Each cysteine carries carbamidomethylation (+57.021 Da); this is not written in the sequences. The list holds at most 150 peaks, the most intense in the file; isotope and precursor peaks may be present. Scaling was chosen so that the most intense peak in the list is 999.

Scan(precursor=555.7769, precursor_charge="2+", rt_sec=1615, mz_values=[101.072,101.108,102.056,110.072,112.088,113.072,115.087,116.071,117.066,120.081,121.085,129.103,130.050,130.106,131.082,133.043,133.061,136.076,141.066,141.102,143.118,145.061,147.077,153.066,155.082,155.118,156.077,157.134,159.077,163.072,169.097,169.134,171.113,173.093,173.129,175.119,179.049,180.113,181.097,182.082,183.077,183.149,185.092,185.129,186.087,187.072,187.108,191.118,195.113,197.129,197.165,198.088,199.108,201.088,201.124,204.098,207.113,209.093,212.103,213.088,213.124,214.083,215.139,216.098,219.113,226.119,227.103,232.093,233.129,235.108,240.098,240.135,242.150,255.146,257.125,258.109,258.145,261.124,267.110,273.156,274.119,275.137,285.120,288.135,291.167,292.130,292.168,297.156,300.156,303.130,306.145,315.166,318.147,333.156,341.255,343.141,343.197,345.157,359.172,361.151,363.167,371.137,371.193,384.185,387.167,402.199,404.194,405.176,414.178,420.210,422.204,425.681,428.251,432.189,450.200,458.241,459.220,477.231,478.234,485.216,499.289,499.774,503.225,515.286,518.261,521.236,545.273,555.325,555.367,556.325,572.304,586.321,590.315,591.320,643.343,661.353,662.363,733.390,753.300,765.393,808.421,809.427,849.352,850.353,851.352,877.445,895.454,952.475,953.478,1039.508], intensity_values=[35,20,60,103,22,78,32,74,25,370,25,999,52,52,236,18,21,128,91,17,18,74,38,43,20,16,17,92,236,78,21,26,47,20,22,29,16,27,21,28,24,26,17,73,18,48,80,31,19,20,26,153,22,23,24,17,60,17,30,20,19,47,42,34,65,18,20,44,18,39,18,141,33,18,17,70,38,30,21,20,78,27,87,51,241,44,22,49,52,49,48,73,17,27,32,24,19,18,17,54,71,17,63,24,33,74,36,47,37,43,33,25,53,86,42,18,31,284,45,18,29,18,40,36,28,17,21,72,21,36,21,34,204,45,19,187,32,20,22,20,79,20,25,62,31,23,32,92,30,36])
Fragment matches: 163.072: y2 +SG, 291.167: y3 +K, 420.210: y4 +E, 477.231: y5 +G, 590.315: y6 +L, 661.353: y7 +A, 808.421: y8 +F, 895.454: y9 +S, 952.475: y10 +G, 1039.508: y11 +S, 159.077: b2 +AS, 216.098: b3 +G, 303.130: b4 +S, 450.200: b5 +F, 521.236: b6 +A, 518.261: b11(2+), 145.061: y2-H2O, 273.156: y3-H2O, 402.199: y4-H2O, 459.220: y5-H2O, 572.304: y6-H2O, 643.343: y7-H2O, 877.445: y9-H2O, 141.066: b2-H2O, 198.088: b3-H2O, 285.120: b4-H2O, 432.189: b5-H2O, 503.225: b6-H2O, 131.082: a2, 275.137: a4, 422.204: a5, 143.118: LG-CO internal, 157.134: AL-CO internal, 171.113: LG internal, 185.129: AL internal, 187.072: GE internal, 191.118: FA-CO internal, 207.113: SF-CO internal, 214.083: SGS-H2O internal, 219.113: FA internal, 232.093: SGS internal, 235.108: SF internal, 240.135: EK-H2O internal, 242.150: ALG internal, 258.145: EK internal, 274.119: GSF-H2O internal, 288.135: SFA-H2O internal, 292.130: GSF internal, 297.156: GEK-H2O internal, 300.156: LGE internal, 306.145: SFA internal, 315.166: GEK internal, 363.167: GSFA internal, 371.193: ALGE internal, 428.251: LGEK internal, 101.108: K immonium, 102.056: E immonium, 120.081: F immonium, 121.085: F immonium isotope, 292.168: y3 isotope, 478.234: y5 isotope, 591.320: y6 isotope, 662.363: y7 isotope, 809.427: y8 isotope, 953.478: y10 isotope
Best candidate: ASGSFALGEKSG
Certainty: very high, 99%
Competing matches: none found
Modifications: none | Chemical formula: C47H75N13O18 | Explained intensity: 57% | Observed mass: 1109.539 Da | Cleavage: one end was not made by the enzyme

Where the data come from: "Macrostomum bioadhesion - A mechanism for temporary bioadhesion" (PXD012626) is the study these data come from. Source species: Macrostomum lignano. Experimental condition: strain: DV1; material: tail tissue; extract: deglycosylated. The protease here was Lys-N. For these measurements the instrument was Q Exactive and fragmentation was done by HCD.